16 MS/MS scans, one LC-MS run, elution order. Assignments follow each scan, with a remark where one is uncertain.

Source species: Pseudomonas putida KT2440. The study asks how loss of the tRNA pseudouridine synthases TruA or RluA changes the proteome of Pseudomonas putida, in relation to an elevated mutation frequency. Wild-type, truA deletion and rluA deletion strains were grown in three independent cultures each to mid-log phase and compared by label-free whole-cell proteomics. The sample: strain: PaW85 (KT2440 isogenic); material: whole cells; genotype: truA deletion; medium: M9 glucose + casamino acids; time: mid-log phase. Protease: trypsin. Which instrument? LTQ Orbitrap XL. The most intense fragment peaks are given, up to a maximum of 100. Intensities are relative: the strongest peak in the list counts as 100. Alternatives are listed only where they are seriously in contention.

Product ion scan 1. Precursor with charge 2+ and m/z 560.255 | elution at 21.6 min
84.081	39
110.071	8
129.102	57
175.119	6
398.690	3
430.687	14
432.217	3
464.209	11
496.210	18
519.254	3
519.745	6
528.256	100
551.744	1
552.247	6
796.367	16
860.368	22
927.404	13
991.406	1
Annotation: [(175.119, "y1"), (432.217, "y4"), (860.368, "y8"), (430.687, "y8(2+)"), (991.406, "y9"), (496.210, "y9(2+)"), (796.367, "y8-64"), (398.690, "y8-64(2+)"), (927.404, "y9-64"), (464.209, "y9-64(2+)"), (528.256, "precursor-64(2+)"), (551.744, "precursor-17(2+)"), (84.081, "immonium K-17"), (110.071, "immonium H")]
Peptide matches: {"KMSGHM(ox)GAER": 0.90}

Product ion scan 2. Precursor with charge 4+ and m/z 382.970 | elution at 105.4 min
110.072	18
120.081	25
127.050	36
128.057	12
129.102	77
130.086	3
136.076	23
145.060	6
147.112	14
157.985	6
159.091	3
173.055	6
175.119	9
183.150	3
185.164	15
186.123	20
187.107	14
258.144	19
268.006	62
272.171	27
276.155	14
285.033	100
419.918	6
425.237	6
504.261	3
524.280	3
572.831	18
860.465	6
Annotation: [(147.112, "y1"), (276.155, "y2"), (504.261, "y4"), (860.465, "y7"), (572.831, "y10(2+)"), (419.918, "y11(3+)"), (173.055, "b2"), (129.102, "y1-18"), (130.086, "y1-17"), (258.144, "y2-18"), (145.060, "a2")]
Peptide matches: {"GDVIGKVEVKLDEK": 0.99}

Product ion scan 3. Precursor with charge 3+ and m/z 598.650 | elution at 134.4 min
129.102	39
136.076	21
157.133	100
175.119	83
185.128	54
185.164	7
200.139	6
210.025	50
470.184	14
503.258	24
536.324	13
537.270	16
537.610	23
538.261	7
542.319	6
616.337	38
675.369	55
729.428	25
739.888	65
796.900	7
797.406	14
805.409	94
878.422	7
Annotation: [(175.119, "y1"), (536.324, "y9(2+)"), (675.369, "y11(2+)"), (739.888, "y12(2+)"), (805.409, "y13(2+)"), (185.128, "b2"), (796.900, "y13-17(2+)"), (157.133, "a2"), (136.076, "immonium Y"), (797.406, "y13-17(2+) isotope")]
Peptide matches: {"ALMEYDETLRGALRR": 0.90}

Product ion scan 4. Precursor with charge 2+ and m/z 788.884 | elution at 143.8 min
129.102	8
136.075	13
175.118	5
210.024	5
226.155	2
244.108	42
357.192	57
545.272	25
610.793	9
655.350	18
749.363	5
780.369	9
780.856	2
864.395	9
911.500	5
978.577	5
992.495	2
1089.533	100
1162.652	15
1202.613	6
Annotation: [(175.118, "y1"), (749.363, "y6"), (864.395, "y7"), (992.495, "y8"), (1089.533, "y9"), (545.272, "y9(2+)"), (610.793, "y10(2+)"), (244.108, "b2"), (357.192, "b3"), (780.369, "precursor-17(2+)"), (226.155, "int. PK")]
Peptide matches: {"WGLMPKDESMNIR": 0.99}

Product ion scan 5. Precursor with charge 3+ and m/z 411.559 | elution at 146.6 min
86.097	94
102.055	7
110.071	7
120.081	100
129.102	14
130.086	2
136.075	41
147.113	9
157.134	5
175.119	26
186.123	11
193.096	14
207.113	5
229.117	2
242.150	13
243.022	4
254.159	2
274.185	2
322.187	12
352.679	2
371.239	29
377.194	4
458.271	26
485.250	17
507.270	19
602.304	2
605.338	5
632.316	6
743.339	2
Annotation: [(175.119, "y1"), (274.185, "y2"), (371.239, "y3"), (186.123, "y3(2+)"), (458.271, "y4"), (605.338, "y5"), (242.150, "b2"), (229.117, "int. LD"), (86.097, "immonium L/I"), (120.081, "immonium F")]
Peptide matches: {"LQLDASFSPVR": 0.99}
Probably co-isolated: GYRPQFYFR, 3+, precursor 411.88. Ions: y2 322.187, b3 377.194, y3 485.250, b5 602.304, y4 632.316

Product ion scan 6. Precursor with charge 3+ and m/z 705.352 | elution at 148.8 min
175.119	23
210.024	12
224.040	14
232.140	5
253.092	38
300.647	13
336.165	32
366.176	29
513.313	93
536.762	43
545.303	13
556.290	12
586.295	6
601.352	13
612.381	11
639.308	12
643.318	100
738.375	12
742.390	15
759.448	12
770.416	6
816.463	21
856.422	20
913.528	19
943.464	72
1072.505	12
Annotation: [(175.119, "y1"), (556.290, "y4"), (643.318, "y5"), (742.390, "y6"), (856.422, "y7"), (943.464, "y8"), (253.092, "b2"), (366.176, "b3"), (300.647, "b5(2+)"), (336.165, "b6(2+)"), (1072.505, "b11"), (536.762, "b11(2+)"), (586.295, "b12(2+)")]
Peptide matches: {"DHLPHALSSGGVSNVSFSFR": 0.99}
Probably co-isolated: KRAELLNAQSGINDYDNPGFVPLQR, 4+, precursor 704.62. Ions: y4 513.313, y5 612.381, y6 759.448, y8 913.528

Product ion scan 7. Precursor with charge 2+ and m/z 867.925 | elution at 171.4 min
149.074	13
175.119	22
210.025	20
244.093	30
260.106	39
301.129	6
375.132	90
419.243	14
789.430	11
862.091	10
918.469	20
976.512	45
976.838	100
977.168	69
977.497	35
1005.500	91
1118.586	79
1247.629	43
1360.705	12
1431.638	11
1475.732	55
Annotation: [(175.119, "y1"), (419.243, "y3"), (789.430, "y6"), (918.469, "y7"), (1005.500, "y8"), (1118.586, "y9"), (1247.629, "y10"), (1360.705, "y11"), (1475.732, "y12"), (260.106, "b2"), (375.132, "b3"), (244.093, "int. QD")]
Peptide matches: {"MQDLELSEEQIMIR": 0.99}

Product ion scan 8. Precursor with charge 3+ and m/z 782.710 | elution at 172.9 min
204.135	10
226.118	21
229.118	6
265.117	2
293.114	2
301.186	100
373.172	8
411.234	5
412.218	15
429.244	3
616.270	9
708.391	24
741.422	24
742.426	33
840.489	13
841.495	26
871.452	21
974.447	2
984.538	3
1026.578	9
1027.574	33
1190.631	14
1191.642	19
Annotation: [(708.391, "y6"), (871.452, "y7"), (984.538, "y8"), (293.114, "b2"), (974.447, "b10"), (616.270, "b12(2+)"), (265.117, "a2")]
Peptide matches: {"YEGPKGGPGMQEMLYPTSYLK": 0.90}
Probably co-isolated: GSVEYWVAQIQPGK, 2+, precursor 781.40. Ions: y2 204.135, y3 301.186, b4 373.172, y4 429.244, y7 741.422, y8 840.489, y9 1026.578

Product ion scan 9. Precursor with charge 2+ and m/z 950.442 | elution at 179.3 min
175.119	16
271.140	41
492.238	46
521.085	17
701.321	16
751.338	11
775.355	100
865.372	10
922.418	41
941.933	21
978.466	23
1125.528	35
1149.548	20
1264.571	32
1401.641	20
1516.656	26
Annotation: [(175.119, "y1"), (492.238, "y3"), (775.355, "y6"), (922.418, "y7"), (1149.548, "y9"), (1264.571, "y10"), (1401.641, "y11"), (701.321, "y11(2+)"), (1516.656, "y12"), (271.140, "b3"), (751.338, "b7"), (865.372, "b8"), (978.466, "b9"), (1125.528, "b10"), (941.933, "precursor-17(2+)")]
Peptide matches: {"AAQIDHDNLFPADMWR": 0.99}

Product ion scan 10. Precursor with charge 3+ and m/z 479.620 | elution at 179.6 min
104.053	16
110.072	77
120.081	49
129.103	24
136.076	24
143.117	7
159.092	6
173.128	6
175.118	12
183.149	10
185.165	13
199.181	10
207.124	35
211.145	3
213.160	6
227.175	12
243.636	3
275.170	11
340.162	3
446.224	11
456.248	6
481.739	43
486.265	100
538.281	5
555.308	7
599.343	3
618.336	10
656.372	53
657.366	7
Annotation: [(275.170, "y3"), (486.265, "y5"), (243.636, "y5(2+)"), (599.343, "y6"), (656.372, "y7"), (213.160, "b2"), (555.308, "b6"), (129.103, "y1-18"), (185.165, "a2"), (340.162, "int. PNAG")]
Peptide matches: {"VLADVGLLGLPNAGK": 0.90}

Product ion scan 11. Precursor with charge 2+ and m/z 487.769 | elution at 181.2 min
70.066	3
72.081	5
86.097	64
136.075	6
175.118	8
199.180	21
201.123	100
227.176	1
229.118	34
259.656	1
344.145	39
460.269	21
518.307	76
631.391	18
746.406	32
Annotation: [(175.118, "y1"), (518.307, "y4"), (259.656, "y4(2+)"), (631.391, "y5"), (229.118, "b2"), (344.145, "b3"), (201.123, "a2"), (70.066, "immonium P"), (72.081, "immonium V"), (86.097, "immonium L/I")]
Peptide matches: {"DLDIPFVR": 0.98}

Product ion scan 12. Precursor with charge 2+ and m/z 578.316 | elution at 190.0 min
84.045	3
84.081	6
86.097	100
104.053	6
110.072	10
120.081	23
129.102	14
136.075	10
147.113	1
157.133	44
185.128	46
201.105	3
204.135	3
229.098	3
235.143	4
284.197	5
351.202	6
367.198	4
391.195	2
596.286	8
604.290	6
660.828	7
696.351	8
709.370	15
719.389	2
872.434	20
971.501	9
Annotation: [(147.113, "y1"), (204.135, "y2"), (351.202, "y3"), (596.286, "y5"), (709.370, "y6"), (872.434, "y7"), (971.501, "y8"), (185.128, "b2"), (284.197, "b3"), (129.102, "y1-18"), (157.133, "a2"), (391.195, "int. YLN"), (84.081, "immonium K-17"), (86.097, "immonium L/I"), (104.053, "immonium M"), (120.081, "immonium F"), (136.075, "immonium Y")]
Peptide matches: {"ALVYLNMFGK": 0.99}

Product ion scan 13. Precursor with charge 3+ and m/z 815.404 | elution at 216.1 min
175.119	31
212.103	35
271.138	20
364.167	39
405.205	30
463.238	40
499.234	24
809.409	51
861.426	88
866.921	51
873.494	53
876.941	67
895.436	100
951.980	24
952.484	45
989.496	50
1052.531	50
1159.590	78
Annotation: [(175.119, "y1"), (866.921, "y15(2+)"), (895.436, "y16(2+)"), (951.980, "y17(2+)"), (271.138, "b3"), (809.409, "b9"), (952.484, "y17(2+) isotope")]
Peptide matches: {"AAQAAELGPDANVDAALDRWFSR": 0.90}

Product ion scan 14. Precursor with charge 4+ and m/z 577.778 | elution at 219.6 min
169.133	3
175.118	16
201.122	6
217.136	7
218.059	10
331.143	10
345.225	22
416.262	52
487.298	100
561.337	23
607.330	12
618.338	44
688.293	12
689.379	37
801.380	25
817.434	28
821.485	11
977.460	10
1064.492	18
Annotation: [(175.118, "y1"), (345.225, "y3"), (416.262, "y4"), (487.298, "y5"), (618.338, "y6"), (689.379, "y7"), (817.434, "y9"), (977.460, "y10"), (1064.492, "y11"), (688.293, "b6"), (801.380, "b7"), (217.136, "a2"), (201.122, "int. IS"), (218.059, "int. C(cam)G"), (331.143, "int. LC(cam)G")]
Peptide matches: {"LMQEEGILC(cam)GISC(cam)GAAMAAAVR": 0.99}

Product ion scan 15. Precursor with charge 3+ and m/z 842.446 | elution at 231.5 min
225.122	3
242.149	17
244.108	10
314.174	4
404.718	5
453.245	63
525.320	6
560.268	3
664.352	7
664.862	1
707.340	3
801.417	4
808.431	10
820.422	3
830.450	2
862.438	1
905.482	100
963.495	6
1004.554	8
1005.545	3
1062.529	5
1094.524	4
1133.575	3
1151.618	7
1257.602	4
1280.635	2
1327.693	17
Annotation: [(525.320, "y5"), (808.431, "y8"), (404.718, "y8(2+)"), (905.482, "y9"), (453.245, "y9(2+)"), (1004.554, "y10"), (1151.618, "y11"), (242.149, "b2"), (801.417, "b7"), (1133.575, "y22-18(2+)"), (225.122, "b2-17"), (560.268, "int. PDSFI"), (707.340, "int. PDSFIF")]
Peptide matches: {"LQPDSFIFIGQGAFVPPGEGPVPR": 0.90}

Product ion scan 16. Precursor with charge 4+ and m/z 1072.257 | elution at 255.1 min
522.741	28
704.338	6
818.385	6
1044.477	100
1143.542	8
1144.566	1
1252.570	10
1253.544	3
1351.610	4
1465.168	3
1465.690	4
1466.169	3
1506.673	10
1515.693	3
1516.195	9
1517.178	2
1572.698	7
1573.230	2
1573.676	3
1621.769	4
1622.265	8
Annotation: [(704.338, "y6"), (818.385, "y7"), (1044.477, "y9"), (522.741, "y9(2+)"), (1143.542, "y10"), (1465.168, "b27(2+)"), (1515.693, "b28(2+)"), (1621.769, "b30(2+)"), (1516.195, "b28(2+) isotope"), (1622.265, "b30(2+) isotope")]
Peptide matches: {"GAC(cam)NYLC(cam)KPADADDVLAALLSEHTDLDTLVPENPMSVDR": 0.60}